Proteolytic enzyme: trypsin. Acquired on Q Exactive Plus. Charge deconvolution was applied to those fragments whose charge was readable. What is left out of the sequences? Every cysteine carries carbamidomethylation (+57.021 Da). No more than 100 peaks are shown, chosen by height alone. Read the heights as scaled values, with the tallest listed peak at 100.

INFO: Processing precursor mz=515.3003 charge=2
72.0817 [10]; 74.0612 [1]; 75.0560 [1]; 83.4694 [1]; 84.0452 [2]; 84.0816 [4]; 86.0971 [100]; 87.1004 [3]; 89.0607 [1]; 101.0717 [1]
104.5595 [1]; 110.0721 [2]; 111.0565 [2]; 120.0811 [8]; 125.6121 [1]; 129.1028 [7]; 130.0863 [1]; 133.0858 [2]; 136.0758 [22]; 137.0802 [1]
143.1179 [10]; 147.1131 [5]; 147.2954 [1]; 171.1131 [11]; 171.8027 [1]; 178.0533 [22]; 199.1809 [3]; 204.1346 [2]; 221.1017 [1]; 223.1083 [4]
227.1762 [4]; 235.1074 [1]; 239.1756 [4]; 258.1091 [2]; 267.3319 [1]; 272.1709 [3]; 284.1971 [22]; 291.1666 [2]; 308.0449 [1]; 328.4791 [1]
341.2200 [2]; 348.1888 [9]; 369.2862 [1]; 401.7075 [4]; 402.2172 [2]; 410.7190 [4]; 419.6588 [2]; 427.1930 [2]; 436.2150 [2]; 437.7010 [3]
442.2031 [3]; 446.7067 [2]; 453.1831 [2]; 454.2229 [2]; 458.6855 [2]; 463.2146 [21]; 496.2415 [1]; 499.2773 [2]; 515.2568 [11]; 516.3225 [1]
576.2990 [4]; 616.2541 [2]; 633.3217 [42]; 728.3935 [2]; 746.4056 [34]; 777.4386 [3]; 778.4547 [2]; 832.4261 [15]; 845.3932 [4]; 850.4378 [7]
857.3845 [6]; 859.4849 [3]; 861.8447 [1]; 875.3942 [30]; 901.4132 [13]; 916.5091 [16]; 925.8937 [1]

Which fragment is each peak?
147.1131 is y1; 204.1346 is y2; 291.1666 is y3; 348.1888 is y4; 463.2146 is y5; 576.2990 is y6; 633.3217 is y7; 746.4056 is y8; 859.4849 is y9; 916.5091 is y10; 171.1131 is b2; 284.1971 is b3; 129.1028 is y1-H2O; 130.0863 is y1-NH3; 223.1083 is y5-H2O++; 728.3935 is y8-H2O; 143.1179 is a2; 199.1809 is int. IL-CO; 227.1762 is int. IL; 341.2200 is int. GILG; 84.0816 is imm K-NH3; 86.0971 is imm L/I; 87.1004 is imm L/I iso1

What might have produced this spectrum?
  IGILGLN(deam)GSGK (confidence 99%)

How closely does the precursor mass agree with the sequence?
theoretical_mz=515.3006; error=-0.5 ppm.

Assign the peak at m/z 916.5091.
For m/z 916.5091, the assignment is y10: the last 10 residues (GILGLNGSGK), charge 1+.

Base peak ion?
At m/z 86.0971 the ion is imm L/I, which denotes the immonium ion of leucine or isoleucine.

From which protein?
Energy-dependent translational throttle protein EttA (ettA, A0A1M5SNN9), residues 39 to 49.